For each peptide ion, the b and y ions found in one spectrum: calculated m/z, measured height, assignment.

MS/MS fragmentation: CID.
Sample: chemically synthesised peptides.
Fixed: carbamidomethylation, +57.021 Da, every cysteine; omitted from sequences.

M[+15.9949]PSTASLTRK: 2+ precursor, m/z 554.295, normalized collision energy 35
245.095 35 b2
303.214 9 y2
332.127 7 b3
338.211 7 y6²⁺
388.735 8 y7²⁺
404.262 27 y3
432.251 100 y8²⁺
433.175 10 b4
481.242 84 b9²⁺
504.212 54 b5
517.346 25 y4
591.244 5 b6
604.378 63 y5
675.415 66 y6
704.328 3 b7
776.462 59 y7
805.376 1 b8
863.495 53 y8
960.547 29 y9
961.477 24 b9

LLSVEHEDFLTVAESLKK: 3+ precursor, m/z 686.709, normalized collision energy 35
227.175 3 b2
238.166 1 y4²⁺
275.208 1 y2
302.687 1 y5²⁺
314.207 1 b3
338.205 1 y6²⁺
340.192 1 b6²⁺
387.740 2 y7²⁺
388.292 2 y3
413.276 1 b4
438.263 4 y8²⁺
462.227 1 b8²⁺
475.324 4 y4
494.806 2 y9²⁺
535.761 1 b9²⁺
542.318 1 b5
568.340 2 y10²⁺
592.303 1 b10²⁺
604.366 8 y5
625.853 7 y11²⁺
642.827 3 b11²⁺
675.404 31 y6
679.377 1 b6
690.374 1 y12²⁺
692.361 1 b12²⁺
727.880 1 b13²⁺
758.904 17 y13²⁺
774.472 10 y7
792.401 1 b14²⁺
808.420 2 b7
823.425 16 y14²⁺
835.917 1 b15²⁺
872.959 14 y15²⁺
875.520 14 y8
892.459 1 b16²⁺
916.475 100 y16²⁺
923.447 14 b8
956.507 1 b17²⁺
973.017 7 y17²⁺
988.604 2 y9
1070.515 6 b9
1135.672 1 y10
1183.599 4 b10
1250.699 1 y11
1284.647 2 b11
1379.742 1 y12
1383.715 1 b12
1454.753 1 b13
1516.801 1 y13
1583.795 1 b14
1670.827 1 b15
1783.911 1 b16

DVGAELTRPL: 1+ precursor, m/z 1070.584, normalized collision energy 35
343.161 1 b4
385.256 1 y3
472.204 2 b5
486.303 2 y4
585.288 2 b6
599.388 11 y5
686.336 2 b7
728.430 1 y6
799.467 2 y7
842.437 24 b8
856.489 4 y8
939.489 4 b9
955.557 100 y9

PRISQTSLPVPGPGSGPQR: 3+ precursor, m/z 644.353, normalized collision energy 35
200.619 1 y3²⁺
254.161 1 b2
301.156 1 y6²⁺
303.178 1 y2
342.195 1 b6²⁺
349.683 8 y7²⁺
367.245 1 b3
378.193 2 y8²⁺
385.711 1 b7²⁺
400.230 1 y3
426.720 100 y9²⁺
442.253 4 b8²⁺
454.277 1 b4
457.252 2 y4
490.780 13 b9²⁺
524.780 28 y11²⁺
540.314 38 b10²⁺
544.284 2 y5
581.322 3 y12²⁺
582.336 2 b5
588.840 4 b11²⁺
601.305 3 y6
617.351 5 b12²⁺
665.878 1 b13²⁺
675.362 1 y14²⁺
683.383 1 b6
694.388 1 b14²⁺
698.358 8 y7
737.904 1 b15²⁺
739.392 1 y15²⁺
755.379 5 y8
766.415 1 b16²⁺
770.416 2 b7
782.908 1 y16²⁺
814.941 1 b17²⁺
839.450 1 y17²⁺
852.432 52 y9
883.500 20 b8
917.500 1 y18²⁺
951.501 1 y10
980.552 1 b9
1048.553 9 y11
1079.621 33 b10
1161.637 1 y12
1233.695 1 b12
1248.670 1 y13

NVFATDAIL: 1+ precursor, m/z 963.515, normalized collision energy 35
361.187 1 b3
431.250 1 y4
432.224 1 b4
532.298 1 y5
533.272 1 b5
603.335 1 y6
648.299 3 b6
719.336 20 b7
750.403 3 y7
832.420 100 b8
849.472 1 y8

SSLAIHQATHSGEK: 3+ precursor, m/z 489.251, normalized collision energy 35
147.113 3 y1
175.071 6 b2
210.608 1 y4²⁺
276.155 1 y2
279.138 1 y5²⁺
288.155 5 b3
329.661 1 y6²⁺
333.177 1 y3
359.193 6 b4
365.180 1 y7²⁺
404.719 1 b8²⁺
420.209 6 y4
429.209 3 y8²⁺
455.243 1 b9²⁺
497.739 12 y9²⁺
523.773 2 b10²⁺
554.281 45 y10²⁺
557.268 2 y5
567.289 1 b11²⁺
589.799 100 y11²⁺
595.799 1 b12²⁺
609.336 2 b6
646.341 77 y12²⁺
658.315 3 y6
660.321 11 b13²⁺
689.857 17 y13²⁺
729.353 2 y7
737.394 1 b7
808.431 1 b8
857.411 2 y8
909.479 1 b9
994.470 1 y9

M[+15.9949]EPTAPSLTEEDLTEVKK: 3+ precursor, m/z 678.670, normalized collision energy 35
252.163 1 y4²⁺
275.208 1 y2
277.085 7 b2
359.229 1 y6²⁺
374.138 1 b3
374.276 1 y3
475.186 1 b4
481.264 1 y8²⁺
503.319 6 y4
546.223 2 b5
596.309 1 y10²⁺
604.366 1 y5
643.276 2 b6
652.851 1 y11²⁺
696.367 1 y12²⁺
717.451 1 y6
730.308 1 b7
744.893 7 y13²⁺
780.412 3 y14²⁺
830.936 3 y15²⁺
832.477 1 y7
843.392 1 b8
879.462 100 y16²⁺
943.983 1 y17²⁺
944.439 1 b9
944.448 1 b17²⁺
961.520 1 y8
1073.482 1 b10
1090.563 1 y9
1191.610 1 y10
1202.525 1 b11
1304.694 1 y11
1317.552 1 b12
1430.635 1 b13
1488.779 1 y13
1531.683 1 b14
1759.794 1 b16

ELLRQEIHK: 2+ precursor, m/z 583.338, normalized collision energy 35
243.134 1 b2
284.172 11 y2
327.682 1 y5²⁺
356.218 1 b3
385.214 1 b6²⁺
397.256 16 y3
405.733 1 y6²⁺
441.756 1 b7²⁺
462.275 4 y7²⁺
510.285 100 b8²⁺
512.319 5 b4
526.298 4 y4
640.378 5 b5
654.357 3 y5
769.420 56 b6
810.458 2 y6
882.504 88 b7
923.542 2 y7
1019.563 40 b8
1036.626 2 y8

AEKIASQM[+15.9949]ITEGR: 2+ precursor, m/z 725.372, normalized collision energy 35
232.140 9 y2
329.182 9 b3
361.183 9 y3
438.218 1 b8²⁺
442.266 42 b4
462.231 20 y4
469.224 1 y8²⁺
504.743 1 y9²⁺
513.303 21 b5
545.284 1 b10²⁺
561.285 3 y10²⁺
575.315 10 y5
600.335 6 b6
625.332 67 y11²⁺
638.316 2 b12²⁺
689.853 3 y12²⁺
728.394 1 b7
850.409 13 y7
875.429 5 b8
937.441 55 y8
988.513 10 b9
1008.478 100 y9
1089.561 7 b10
1121.562 39 y10
1218.604 13 b11
1249.657 2 y11
1275.625 2 b12